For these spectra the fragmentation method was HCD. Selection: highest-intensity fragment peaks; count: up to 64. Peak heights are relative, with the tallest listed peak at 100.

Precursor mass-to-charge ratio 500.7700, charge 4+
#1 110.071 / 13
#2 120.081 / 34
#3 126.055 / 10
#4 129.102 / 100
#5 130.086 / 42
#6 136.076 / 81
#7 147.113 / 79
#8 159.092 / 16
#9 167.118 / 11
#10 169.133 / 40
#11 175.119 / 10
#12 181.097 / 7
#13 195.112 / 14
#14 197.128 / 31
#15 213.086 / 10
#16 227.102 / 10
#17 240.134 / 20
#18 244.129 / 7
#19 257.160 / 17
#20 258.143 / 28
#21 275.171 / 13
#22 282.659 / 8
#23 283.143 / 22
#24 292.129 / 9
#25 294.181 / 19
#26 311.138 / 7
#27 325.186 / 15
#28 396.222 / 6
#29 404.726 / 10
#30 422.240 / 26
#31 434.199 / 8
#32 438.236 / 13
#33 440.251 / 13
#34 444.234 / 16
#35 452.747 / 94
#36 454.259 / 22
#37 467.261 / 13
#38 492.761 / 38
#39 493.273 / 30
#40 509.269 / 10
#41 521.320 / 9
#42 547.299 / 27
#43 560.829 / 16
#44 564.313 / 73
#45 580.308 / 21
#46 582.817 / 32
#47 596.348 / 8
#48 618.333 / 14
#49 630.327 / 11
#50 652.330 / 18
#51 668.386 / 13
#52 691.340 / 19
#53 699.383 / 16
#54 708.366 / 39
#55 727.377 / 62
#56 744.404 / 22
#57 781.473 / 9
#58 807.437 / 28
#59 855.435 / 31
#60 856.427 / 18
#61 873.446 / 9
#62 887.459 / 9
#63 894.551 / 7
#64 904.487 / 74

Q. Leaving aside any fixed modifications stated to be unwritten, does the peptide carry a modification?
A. No, none to report.

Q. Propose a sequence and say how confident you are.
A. KDPVPDLAAWVTSFAARR, probable

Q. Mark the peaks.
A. immonium F at 120.081 | immonium W at 159.092 | y1 at 175.119 | b2-NH3 at 227.102 | b2 at 244.129 | internal-PVP at 294.181 | y7^2 at 404.726 | b4-H2O at 422.240 | b4 at 440.251 | y8^2 at 454.259 | y9^2 at 547.299 | y10^2 at 582.817 | y11^2 at 618.333 | b6 at 652.330 | b17-H2O^2 at 904.487
Likely co-fragmented peptide: FYAPELLFFAKR, charge 3, m/z 501.28; its peaks: b2 at 311.138 | y4 at 521.320 | y5 at 668.386 | y6 at 781.473 | y7 at 894.551